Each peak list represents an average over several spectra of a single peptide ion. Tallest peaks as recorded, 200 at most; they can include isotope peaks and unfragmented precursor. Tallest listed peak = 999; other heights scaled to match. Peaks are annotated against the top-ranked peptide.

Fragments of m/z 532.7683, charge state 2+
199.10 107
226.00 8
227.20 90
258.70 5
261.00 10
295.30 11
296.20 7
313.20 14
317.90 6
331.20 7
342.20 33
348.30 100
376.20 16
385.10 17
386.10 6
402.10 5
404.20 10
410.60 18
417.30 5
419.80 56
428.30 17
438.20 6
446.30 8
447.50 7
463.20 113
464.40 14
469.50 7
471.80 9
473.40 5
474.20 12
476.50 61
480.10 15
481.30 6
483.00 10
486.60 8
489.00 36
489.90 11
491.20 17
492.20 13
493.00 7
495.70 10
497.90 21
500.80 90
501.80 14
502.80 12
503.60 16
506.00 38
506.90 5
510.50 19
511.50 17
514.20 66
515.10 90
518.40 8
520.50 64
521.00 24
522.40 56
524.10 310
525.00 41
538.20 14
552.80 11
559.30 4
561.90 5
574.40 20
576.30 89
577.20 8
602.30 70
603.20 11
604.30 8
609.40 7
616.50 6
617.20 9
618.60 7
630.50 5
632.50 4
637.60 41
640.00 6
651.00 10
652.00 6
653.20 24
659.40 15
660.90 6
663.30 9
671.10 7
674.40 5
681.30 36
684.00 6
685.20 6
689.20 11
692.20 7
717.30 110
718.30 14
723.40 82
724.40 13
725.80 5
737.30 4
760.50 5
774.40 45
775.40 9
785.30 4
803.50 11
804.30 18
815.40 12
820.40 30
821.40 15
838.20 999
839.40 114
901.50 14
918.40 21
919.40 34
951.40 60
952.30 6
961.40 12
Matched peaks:
* 199.10 = a2
* 227.20 = b2
* 342.20 = b3
* 348.30 = y3
* 419.80 = y7^2+
* 463.20 = y4
* 464.40 = y4 isotope
* 524.10 = p-18^2+
* 576.30 = y5
* 577.20 = y5 isotope
* 602.30 = b5
* 603.20 = b5 isotope
* 717.30 = b6
* 718.30 = b6 isotope
* 723.40 = y6
* 724.40 = y6 isotope
* 820.40 = y7-18
* 821.40 = y7-18 isotope
* 838.20 = y7
* 918.40 = b8
* 951.40 = y8
* 952.30 = y8 isotope
Interpretation: LLDM(ox)LDSNK
Probability: 0.99
Formula: C44H77N11O17S
Theoretical neutral mass: 1063.5220 Da
From protein: ATP-dependent RNA helicase dbp2 (dbp2, P24782)
Location: 256-264
Protein's organism: Schizosaccharomyces pombe
Order taken from the database: S7-N8

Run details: The sample was obtained from Schizosaccharomyces pombe. Fragmentation by CID. The fragment scans are low resolution (about ±0.5 m/z).